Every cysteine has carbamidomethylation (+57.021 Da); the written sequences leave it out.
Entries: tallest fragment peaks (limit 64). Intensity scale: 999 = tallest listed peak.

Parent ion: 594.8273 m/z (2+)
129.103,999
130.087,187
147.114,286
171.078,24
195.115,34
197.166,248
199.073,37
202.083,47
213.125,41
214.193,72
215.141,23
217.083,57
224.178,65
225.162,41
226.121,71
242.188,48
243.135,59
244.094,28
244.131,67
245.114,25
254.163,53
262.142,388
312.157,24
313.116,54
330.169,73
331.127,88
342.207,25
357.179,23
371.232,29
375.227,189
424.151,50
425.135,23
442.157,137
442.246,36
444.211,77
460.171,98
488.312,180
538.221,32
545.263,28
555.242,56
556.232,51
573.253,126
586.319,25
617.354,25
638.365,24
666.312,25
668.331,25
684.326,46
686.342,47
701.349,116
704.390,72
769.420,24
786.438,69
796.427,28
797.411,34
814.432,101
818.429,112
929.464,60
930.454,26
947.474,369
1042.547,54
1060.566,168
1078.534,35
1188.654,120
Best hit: KIENSELLDK
Assignment confidence: 0.99
PTMs: none
Chemical formula: C51H89N13O19
Intensity explained: 80%
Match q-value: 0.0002
Protein's organism: Homo sapiens
Matched peaks: 129.103 -> y(1)-H2O, 262.142 -> y(2), 947.474 -> y(8), 147.114 -> y(1), 375.227 -> y(3), 130.087 -> y(1)-NH3, 488.312 -> y(4), 1060.566 -> y(9), 1188.654 -> parent, 701.349 -> b(6), 818.429 -> y(7), 814.432 -> b(7), 460.171 -> int ENSE, 331.127 -> int ENS, 444.211 -> int IENS, 330.169 -> int SEL, 214.193 -> a(2), 704.390 -> y(6), 786.438 -> a(7), 244.131 -> y(2)-H2O, 224.178 -> b(2)-H2O, 929.464 -> y(8)-H2O, 243.135 -> int IE, 217.083 -> int SE, 313.116 -> int ENS-H2O, 1042.547 -> b(9), 242.188 -> b(2), 202.083 -> int NS, 684.326 -> b(6)-NH3, 225.162 -> b(2)-NH3, 199.073 -> int SE-H2O, 797.411 -> b(7)-NH3, 371.232 -> b(3), 796.427 -> b(7)-H2O, 244.094 -> int EN, 930.454 -> y(8)-NH3, 586.319 -> parent-NH3^2, 245.114 -> y(2)-NH3, 617.354 -> y(5), 342.207 -> int LLD, 312.157 -> int SEL-H2O, 357.179 -> int IEN, 215.141 -> int IE-CO

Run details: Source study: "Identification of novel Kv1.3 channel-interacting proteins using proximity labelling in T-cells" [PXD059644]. This one is from Homo sapiens. The protease here was trypsin. The instrument was Q Exactive. Peaks come from MaxQuant's processed lists, in which most multiply charged fragments are given as 1+.